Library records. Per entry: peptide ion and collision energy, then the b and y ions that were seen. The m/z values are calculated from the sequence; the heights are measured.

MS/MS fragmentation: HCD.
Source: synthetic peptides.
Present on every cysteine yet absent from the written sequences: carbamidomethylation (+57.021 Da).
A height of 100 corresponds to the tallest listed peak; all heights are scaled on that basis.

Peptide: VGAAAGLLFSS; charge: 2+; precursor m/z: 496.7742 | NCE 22
106.050 38 y1
157.097 11 b2
193.082 100 y2
228.134 15 b3
299.171 16 b4
340.150 37 y3
370.208 16 b5
427.230 7 b6
453.234 20 y4
540.314 42 b7
566.318 3 y5
623.340 8 y6
653.398 68 b8
694.377 8 y7
765.414 4 y8
800.466 45 b9
887.499 8 b10
893.473 4 y10

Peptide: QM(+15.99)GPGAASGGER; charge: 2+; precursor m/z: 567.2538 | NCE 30
276.101 14 b2
401.196 51 y9^2
418.204 13 y4
429.707 19 y10^2
505.237 54 y5
576.274 98 y6
647.311 19 y7
704.332 22 y8
801.385 37 y9
858.406 100 y10

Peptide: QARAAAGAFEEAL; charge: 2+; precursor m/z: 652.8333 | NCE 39
132.102 27 y1
200.103 3 b2
203.139 18 y2
285.161 1 b6^2
313.672 6 b7^2
332.182 1 y3
349.191 12 b8^2
356.204 5 b3
422.725 3 b9^2
427.241 2 b4
487.246 1 b10^2
498.278 7 b5
553.285 1 y11^2
569.315 8 b6
626.337 23 b7
697.374 100 b8
844.442 40 b9
973.485 26 b10
1102.528 8 b11
1173.565 1 b12

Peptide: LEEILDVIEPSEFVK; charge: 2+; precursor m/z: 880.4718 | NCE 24
147.113 9 y1
243.134 30 b2
372.177 72 b3
485.261 59 b4
598.345 20 b5
706.377 67 y6
713.372 22 b6
759.409 10 y13^2
812.440 45 b7
835.420 66 y7
925.524 10 b8
948.504 100 y8
1047.572 29 y9
1162.599 91 y10
1275.683 64 y11
1388.767 12 y12

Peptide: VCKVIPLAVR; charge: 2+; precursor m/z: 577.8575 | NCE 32
175.119 19 y1
260.106 42 b2
274.187 1 y2
278.184 1 y5^2
334.726 1 y6^2
345.224 2 y3
388.201 21 b3
448.308 16 y8^2
458.309 2 y4
487.270 29 b4
528.323 38 y9^2
555.361 100 y5
600.354 9 b5
668.445 77 y6
697.407 6 b6
767.514 81 y7
881.528 1 b8
895.609 53 y8
1055.639 3 y9

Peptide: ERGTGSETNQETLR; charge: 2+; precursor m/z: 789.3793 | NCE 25
175.119 18 y1
286.151 7 b2
389.251 16 y3
717.316 16 b7
724.858 100 y13^2
861.442 21 y7
990.485 5 y8
1077.517 6 y9
1189.508 15 b11
1292.608 17 y12
1403.640 7 b13

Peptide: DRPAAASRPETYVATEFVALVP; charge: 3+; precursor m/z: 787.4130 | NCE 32
116.071 15 y1
215.139 7 y2
658.323 4 b12^2
707.857 13 b13^2
743.376 16 b14^2
793.900 9 b15^2
858.421 100 b16^2
931.955 76 b17^2
981.489 17 b18^2
1017.008 50 b19^2
1073.550 19 b20^2
1123.102 3 y21^2